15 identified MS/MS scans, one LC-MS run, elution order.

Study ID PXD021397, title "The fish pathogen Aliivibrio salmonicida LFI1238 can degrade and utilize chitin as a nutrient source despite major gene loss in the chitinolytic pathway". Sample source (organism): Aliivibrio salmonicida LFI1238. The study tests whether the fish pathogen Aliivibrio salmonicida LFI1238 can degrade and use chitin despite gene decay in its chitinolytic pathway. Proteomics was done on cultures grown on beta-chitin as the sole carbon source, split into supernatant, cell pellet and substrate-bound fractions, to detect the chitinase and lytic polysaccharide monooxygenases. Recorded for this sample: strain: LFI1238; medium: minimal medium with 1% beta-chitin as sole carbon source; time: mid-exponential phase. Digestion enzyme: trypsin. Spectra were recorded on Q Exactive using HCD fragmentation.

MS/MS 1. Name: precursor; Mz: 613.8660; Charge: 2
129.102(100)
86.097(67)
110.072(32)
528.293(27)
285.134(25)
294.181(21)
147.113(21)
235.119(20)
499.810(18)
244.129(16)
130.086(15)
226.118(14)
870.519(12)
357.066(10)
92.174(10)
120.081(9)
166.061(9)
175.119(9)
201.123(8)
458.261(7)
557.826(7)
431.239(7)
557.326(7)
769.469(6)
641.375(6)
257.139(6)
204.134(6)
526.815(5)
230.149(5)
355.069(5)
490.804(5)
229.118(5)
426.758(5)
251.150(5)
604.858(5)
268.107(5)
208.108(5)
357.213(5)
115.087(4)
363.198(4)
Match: IDKTKLPHFK - 0.99
Ion assignments:
86.10 → immonium L/I
110.07 → immonium H
120.08 → immonium F
129.10 → y1-H2O
130.09 → y1-NH3
147.11 → y1
201.12 → a2
229.12 → b2
230.15 → internal-KT
235.12 → internal-PH
244.13 → internal-DK
257.14 → internal-HF-CO
285.13 → internal-HF
294.18 → y2
357.21 → b3
426.76 → y7-H2O^2
431.24 → y3
458.26 → b4
490.80 → y8-H2O^2
499.81 → y8^2
528.29 → y4
557.33 → y9^2
557.83 → y9^2 isotope
604.86 → prec-H2O^2
641.38 → y5
769.47 → y6
870.52 → y7

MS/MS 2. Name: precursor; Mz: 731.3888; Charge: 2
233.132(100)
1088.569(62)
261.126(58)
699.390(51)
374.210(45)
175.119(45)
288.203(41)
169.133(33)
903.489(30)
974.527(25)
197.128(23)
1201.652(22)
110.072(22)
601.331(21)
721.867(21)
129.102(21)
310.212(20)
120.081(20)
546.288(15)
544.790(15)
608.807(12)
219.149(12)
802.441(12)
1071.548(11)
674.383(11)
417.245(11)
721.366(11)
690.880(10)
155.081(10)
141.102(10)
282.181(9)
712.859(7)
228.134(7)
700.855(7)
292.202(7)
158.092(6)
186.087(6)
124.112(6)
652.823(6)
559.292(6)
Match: M(ox)LINATQKEELR - 0.99
Ion assignments:
158.09 → y1-NH3
175.12 → y1
186.09 → internal-NA
197.13 → b2-CH4SO
228.13 → internal-IN
233.13 → a2
261.13 → b2
288.20 → y2
310.21 → b3-CH4SO
374.21 → b3
417.25 → y3
544.79 → y9^2
546.29 → y4
559.29 → b5
601.33 → y10^2
674.38 → y5
699.39 → prec-CH4SO^2
802.44 → y6
903.49 → y7
974.53 → y8
1071.55 → y9-NH3
1088.57 → y9
1201.65 → y10

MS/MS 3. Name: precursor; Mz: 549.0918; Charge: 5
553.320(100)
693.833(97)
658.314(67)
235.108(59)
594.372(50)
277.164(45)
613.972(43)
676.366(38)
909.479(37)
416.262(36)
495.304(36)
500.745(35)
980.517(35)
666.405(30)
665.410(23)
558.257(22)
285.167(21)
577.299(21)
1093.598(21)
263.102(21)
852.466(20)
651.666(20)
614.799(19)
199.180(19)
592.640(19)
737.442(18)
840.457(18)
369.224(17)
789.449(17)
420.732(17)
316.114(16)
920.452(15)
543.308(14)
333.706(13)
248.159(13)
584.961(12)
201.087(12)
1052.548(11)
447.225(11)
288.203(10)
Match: TKAEFVIISGAGM(ox)KESHVHDVQITK - 0.90
Ion assignments:
248.16 → y2
420.73 → y7^2
577.30 → b5
584.96 → y16^3
613.97 → y17^3
651.67 → y18^3
676.37 → b6
789.45 → b7
840.46 → y7
920.45 → y17^2
Likely interfering peptide: RQPLVAEDAIHQIR, charge 3, m/z 549.31; its peaks: b2 285.17, y2 288.20, y3 416.26, b4 495.30, y4 553.32, b5 594.37, b6 665.41, y5 666.41, y6 737.44, y7 852.47, b8 909.48, b9 980.52, y9 1052.55, b10 1093.60

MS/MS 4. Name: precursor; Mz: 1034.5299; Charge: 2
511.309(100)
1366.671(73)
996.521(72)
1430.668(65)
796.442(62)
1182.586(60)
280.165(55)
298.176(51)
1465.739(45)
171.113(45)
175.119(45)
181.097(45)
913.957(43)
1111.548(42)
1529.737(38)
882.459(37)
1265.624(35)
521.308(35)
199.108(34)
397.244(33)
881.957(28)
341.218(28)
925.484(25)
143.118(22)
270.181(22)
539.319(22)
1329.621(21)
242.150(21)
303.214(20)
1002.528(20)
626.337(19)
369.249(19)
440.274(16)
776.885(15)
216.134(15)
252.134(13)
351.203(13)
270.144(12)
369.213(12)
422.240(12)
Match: GLAPTVVTM(ox)ADAEGLDAHKR - 0.99
Ion assignments:
143.12 → a2
171.11 → b2
175.12 → y1
181.10 → internal-PT-H2O
199.11 → internal-PT
242.15 → b3
252.13 → internal-APT-H2O
270.14 → internal-APT
280.17 → internal-PTV-H2O
298.18 → internal-PTV
303.21 → y2
369.21 → internal-APTV
397.24 → internal-PTVV
422.24 → b5-H2O
440.27 → y3
511.31 → y4
521.31 → b6-H2O
539.32 → b6
626.34 → y5
796.44 → y7
881.96 → y17-CH4SO^2
882.46 → y17-CH4SO^2 isotope
913.96 → y17^2
925.48 → y8
996.52 → y9
1002.53 → prec-CH4SO^2
1111.55 → y10
1182.59 → y11
1265.62 → y12-CH4SO
1366.67 → y13-CH4SO
1430.67 → y13
1465.74 → y14-CH4SO
1529.74 → y14

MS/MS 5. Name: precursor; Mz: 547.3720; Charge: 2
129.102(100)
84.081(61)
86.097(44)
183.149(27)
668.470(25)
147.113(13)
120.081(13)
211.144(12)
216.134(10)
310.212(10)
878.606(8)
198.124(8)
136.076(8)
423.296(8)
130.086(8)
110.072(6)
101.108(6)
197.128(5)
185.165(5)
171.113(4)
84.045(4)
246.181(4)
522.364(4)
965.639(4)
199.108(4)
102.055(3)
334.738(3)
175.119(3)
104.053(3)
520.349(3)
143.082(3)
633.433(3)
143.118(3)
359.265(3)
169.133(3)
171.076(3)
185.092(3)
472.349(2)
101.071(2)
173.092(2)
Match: KSPIPVLLVK - 0.99
Ion assignments:
84.08 → immonium K-NH3
86.10 → immonium L/I
101.11 → a1
129.10 → y1-H2O
130.09 → y1-NH3
147.11 → y1
198.12 → b2-H2O
199.11 → b2-NH3
216.13 → b2
246.18 → y2
310.21 → internal-IPV
334.74 → y6^2
359.27 → y3
423.30 → internal-IPVL
472.35 → y4
520.35 → internal-PIPVL
522.36 → internal-PVLLV
633.43 → internal-PIPVLL
668.47 → y6
878.61 → y8
965.64 → y9

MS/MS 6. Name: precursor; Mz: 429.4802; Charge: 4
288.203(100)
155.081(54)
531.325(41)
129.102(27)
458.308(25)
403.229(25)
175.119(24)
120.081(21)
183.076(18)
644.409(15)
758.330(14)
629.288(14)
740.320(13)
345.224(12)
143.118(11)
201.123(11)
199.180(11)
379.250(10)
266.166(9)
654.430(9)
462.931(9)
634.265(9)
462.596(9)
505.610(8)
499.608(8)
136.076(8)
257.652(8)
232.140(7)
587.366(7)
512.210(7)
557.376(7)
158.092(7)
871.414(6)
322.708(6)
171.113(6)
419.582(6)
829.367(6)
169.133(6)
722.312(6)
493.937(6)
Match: EAEERDIDLIKDLR - 0.99
Ion assignments:
158.09 → y1-NH3
175.12 → y1
183.08 → b2-H2O
257.65 → y4-NH3^2
266.17 → y4^2
288.20 → y2
322.71 → y5^2
379.25 → y6^2
403.23 → y3
419.58 → y10^3
462.60 → y11^3
462.93 → y11^3 isotope
505.61 → y12^3
531.33 → y4
644.41 → y5

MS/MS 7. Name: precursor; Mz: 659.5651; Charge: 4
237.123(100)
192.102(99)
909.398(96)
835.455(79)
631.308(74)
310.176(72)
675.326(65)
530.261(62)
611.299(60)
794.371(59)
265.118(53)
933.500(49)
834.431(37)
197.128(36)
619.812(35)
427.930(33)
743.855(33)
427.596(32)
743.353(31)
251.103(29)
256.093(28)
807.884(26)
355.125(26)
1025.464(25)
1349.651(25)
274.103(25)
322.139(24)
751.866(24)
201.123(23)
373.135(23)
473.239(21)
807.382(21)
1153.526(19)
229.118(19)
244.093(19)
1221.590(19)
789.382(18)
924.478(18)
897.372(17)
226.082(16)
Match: YTPVKADRFEYDQIDYTGYYK - 0.90
Ion assignments:
237.12 → y3^2
265.12 → b2
310.18 → y2
322.14 → internal-YTG
473.24 → y3
530.26 → y4
631.31 → y5
743.35 → b12^2
743.86 → b12^2 isotope
794.37 → y6
807.38 → b13^2
807.88 → b13^2 isotope
909.40 → y7

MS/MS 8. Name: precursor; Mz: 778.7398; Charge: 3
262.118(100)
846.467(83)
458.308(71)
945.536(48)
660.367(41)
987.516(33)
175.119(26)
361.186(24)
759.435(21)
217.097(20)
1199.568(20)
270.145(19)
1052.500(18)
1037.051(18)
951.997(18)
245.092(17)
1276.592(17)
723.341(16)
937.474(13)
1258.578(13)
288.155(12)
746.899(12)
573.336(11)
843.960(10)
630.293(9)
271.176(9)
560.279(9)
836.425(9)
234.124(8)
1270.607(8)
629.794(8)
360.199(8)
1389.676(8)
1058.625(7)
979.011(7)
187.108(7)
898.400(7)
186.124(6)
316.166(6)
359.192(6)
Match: FNVASEARNEGTIVSVSDGIIR - 0.99
Ion assignments:
175.12 → y1
187.11 → internal-VS
234.12 → a2
245.09 → b2-NH3
262.12 → b2
271.18 → y2-NH3
361.19 → b3
458.31 → y4
573.34 → y5
629.79 → b12-H2O^2
630.29 → b6-H2O
660.37 → y6
759.44 → y7
843.96 → y16^2
846.47 → y8
945.54 → y9
952.00 → y18^2
979.01 → y19-NH3^2
987.52 → y19^2
1037.05 → y20^2
1058.63 → y10
1258.58 → b12-H2O
1276.59 → b12
1389.68 → b13

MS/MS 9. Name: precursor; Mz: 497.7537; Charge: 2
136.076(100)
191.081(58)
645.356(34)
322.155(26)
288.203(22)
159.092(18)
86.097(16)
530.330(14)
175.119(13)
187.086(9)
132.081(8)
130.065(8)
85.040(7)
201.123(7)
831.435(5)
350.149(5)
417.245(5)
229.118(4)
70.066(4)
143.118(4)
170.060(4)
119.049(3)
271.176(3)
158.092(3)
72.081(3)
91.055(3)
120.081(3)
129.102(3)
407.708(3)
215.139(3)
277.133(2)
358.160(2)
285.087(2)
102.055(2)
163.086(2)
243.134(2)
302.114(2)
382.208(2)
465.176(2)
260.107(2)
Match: YWDIELR - 0.99
Ion assignments:
86.10 → immonium L/I
102.06 → immonium E
136.08 → immonium Y
158.09 → y1-NH3
159.09 → immonium W
175.12 → y1
201.12 → internal-DI-CO
215.14 → internal-IE-CO
229.12 → internal-DI
243.13 → internal-IE
271.18 → y2-NH3
288.20 → y2
302.11 → internal-WD
322.16 → a2
350.15 → b2
358.16 → internal-DIE
407.71 → y6-NH3^2
417.25 → y3
465.18 → b3
530.33 → y4
645.36 → y5
831.44 → y6

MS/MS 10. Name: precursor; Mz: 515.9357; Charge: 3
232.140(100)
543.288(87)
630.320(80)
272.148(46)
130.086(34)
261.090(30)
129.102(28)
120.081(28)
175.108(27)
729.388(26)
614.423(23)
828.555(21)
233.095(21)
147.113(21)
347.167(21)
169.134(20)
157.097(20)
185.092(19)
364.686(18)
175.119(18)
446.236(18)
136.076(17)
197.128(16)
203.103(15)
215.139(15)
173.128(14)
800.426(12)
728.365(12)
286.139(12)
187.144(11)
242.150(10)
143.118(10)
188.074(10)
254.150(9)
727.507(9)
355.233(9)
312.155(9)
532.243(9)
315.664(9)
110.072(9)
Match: MELSALTAVSPVDGR - 0.99
Ion assignments:
157.10 → internal-SP-CO
169.13 → internal-PV-CO
175.12 → y1
185.09 → internal-SP
187.14 → internal-LT-CO
197.13 → internal-PV
215.14 → internal-LT
232.14 → y2
233.10 → a2
261.09 → b2
272.15 → y5^2
312.16 → internal-PVD
315.66 → y6^2
347.17 → y3
446.24 → y4
532.24 → b5
543.29 → y5
630.32 → y6
728.37 → b7-H2O
729.39 → y7
800.43 → y8

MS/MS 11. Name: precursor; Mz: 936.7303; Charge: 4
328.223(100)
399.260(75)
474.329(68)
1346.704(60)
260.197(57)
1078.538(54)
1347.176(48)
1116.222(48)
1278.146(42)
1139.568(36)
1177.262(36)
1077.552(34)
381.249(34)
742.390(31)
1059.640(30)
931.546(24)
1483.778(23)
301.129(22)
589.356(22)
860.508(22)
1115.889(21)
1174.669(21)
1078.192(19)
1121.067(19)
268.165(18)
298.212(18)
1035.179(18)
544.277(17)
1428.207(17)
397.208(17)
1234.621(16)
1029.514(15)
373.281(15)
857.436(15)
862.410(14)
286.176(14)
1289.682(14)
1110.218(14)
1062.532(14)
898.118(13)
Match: TIIAIETFYHSLNSPTELTEHGDDKASAIDTIIK - 0.99
Ion assignments:
260.20 → y2
286.18 → y5-H2O^2
298.21 → internal-IIA
301.13 → internal-YH
328.22 → b3
373.28 → y3
381.25 → b4-H2O
399.26 → b4
474.33 → y4
589.36 → y5
742.39 → y14^2
857.44 → y16^2
860.51 → y8
898.12 → y25^3
931.55 → y9
1035.18 → y28^3
1059.64 → y10
1077.55 → y20^2
1078.19 → y29^3
1115.89 → y30^3
1116.22 → y30^3 isotope
1121.07 → y21^2
1139.57 → y31^3
1174.67 → y11
1177.26 → y32^3
1234.62 → y23^2
1278.15 → y24^2
1346.70 → y13
1428.21 → y26^2
1483.78 → y14

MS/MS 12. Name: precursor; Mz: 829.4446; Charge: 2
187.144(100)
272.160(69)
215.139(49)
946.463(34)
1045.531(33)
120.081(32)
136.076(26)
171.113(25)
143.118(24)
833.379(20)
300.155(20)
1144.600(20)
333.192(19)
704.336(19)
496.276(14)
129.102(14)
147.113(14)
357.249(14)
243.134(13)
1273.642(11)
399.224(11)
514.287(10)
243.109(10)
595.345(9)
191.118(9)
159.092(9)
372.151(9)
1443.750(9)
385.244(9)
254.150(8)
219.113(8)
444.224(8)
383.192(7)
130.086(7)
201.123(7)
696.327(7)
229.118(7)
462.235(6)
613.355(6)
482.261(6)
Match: TLGLEVVLENQEWK - 0.99
Ion assignments:
129.10 → y1-H2O
130.09 → y1-NH3
143.12 → internal-LG-CO
147.11 → y1
159.09 → immonium W
171.11 → internal-LG
187.14 → a2
201.12 → internal-EV-CO
215.14 → b2
229.12 → internal-EV
243.11 → internal-NQ
243.13 → internal-LE
254.15 → b3-H2O
272.16 → b3
300.16 → internal-GLE
333.19 → y2
357.25 → a4
372.15 → internal-ENQ
385.24 → b4
399.22 → internal-GLEV
444.22 → y3-H2O
462.24 → y3
496.28 → b5-H2O
514.29 → b5
595.35 → b6-H2O
613.36 → b6
704.34 → y5
833.38 → y6
946.46 → y7
1045.53 → y8
1144.60 → y9
1273.64 → y10
1443.75 → y12

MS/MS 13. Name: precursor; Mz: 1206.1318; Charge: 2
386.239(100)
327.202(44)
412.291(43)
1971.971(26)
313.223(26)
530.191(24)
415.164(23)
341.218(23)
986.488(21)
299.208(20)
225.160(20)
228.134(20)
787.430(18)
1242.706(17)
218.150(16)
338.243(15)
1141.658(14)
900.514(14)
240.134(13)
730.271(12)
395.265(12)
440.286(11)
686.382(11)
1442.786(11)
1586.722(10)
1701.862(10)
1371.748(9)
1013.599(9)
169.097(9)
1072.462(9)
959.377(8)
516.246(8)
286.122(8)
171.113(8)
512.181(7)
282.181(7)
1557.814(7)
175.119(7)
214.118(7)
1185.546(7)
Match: VGLGIPGMEDAETGALLTSNVPAAK - 0.98
Ion assignments:
169.10 → internal-PA
171.11 → internal-GL
214.12 → internal-NV
218.15 → y2
228.13 → internal-GLG
240.13 → internal-PAA
286.12 → internal-PGM
299.21 → a4
327.20 → b4
341.22 → internal-GLGI
386.24 → y4
412.29 → a5
415.16 → internal-PGME
440.29 → b5
530.19 → internal-PGMED
686.38 → y7
787.43 → y8
900.51 → y9
986.49 → y20^2
1013.60 → y10
1141.66 → y12
1242.71 → y13
1371.75 → y14
1442.79 → y15
1557.81 → y16
1971.97 → y20

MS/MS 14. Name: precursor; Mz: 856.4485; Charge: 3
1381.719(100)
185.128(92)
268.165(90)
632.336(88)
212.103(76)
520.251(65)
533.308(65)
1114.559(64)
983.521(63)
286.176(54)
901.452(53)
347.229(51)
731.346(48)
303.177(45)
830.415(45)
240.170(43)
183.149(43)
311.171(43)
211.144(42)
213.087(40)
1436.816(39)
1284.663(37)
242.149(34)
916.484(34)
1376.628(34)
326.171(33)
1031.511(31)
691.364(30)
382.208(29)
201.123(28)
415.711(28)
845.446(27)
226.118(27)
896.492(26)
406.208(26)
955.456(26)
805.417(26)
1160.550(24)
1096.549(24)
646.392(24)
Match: IATPPPNNPNVAPGIMSSYIWSLK - 0.99
Ion assignments:
185.13 → b2
201.12 → internal-SL
212.10 → internal-PN
226.12 → internal-APG
268.17 → b3-H2O
286.18 → b3
311.17 → internal-PNV
347.23 → y3
382.21 → internal-PNVA
406.21 → internal-PPPN
520.25 → internal-PPPNN
533.31 → y4
646.39 → y5
805.42 → b8
896.49 → y7
983.52 → y8
1096.55 → y9-H2O
1114.56 → y9
1284.66 → y11
1381.72 → y12

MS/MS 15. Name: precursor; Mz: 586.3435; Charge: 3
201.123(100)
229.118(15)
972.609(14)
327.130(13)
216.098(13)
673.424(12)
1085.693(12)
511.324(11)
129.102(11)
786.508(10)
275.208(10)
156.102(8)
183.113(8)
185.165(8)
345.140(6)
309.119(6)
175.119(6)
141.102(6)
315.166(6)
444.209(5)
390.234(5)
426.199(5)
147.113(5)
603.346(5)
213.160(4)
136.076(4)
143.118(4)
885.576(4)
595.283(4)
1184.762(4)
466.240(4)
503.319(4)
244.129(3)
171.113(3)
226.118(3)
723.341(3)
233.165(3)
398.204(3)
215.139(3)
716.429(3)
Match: DIESQVLSVIGLIDKK - 0.90
Ion assignments:
129.10 → y1-H2O
143.12 → internal-IG-CO
147.11 → y1
171.11 → internal-IG
185.17 → internal-VL-CO
201.12 → a2
213.16 → internal-VL
216.10 → internal-SQ
229.12 → b2
244.13 → internal-DK
275.21 → y2
315.17 → internal-SQV
327.13 → internal-ESQ-H2O
345.14 → internal-ESQ
390.23 → y3
444.21 → internal-ESQV
503.32 → y4
673.42 → y6
786.51 → y7
885.58 → y8
972.61 → y9
1085.69 → y10
1184.76 → y11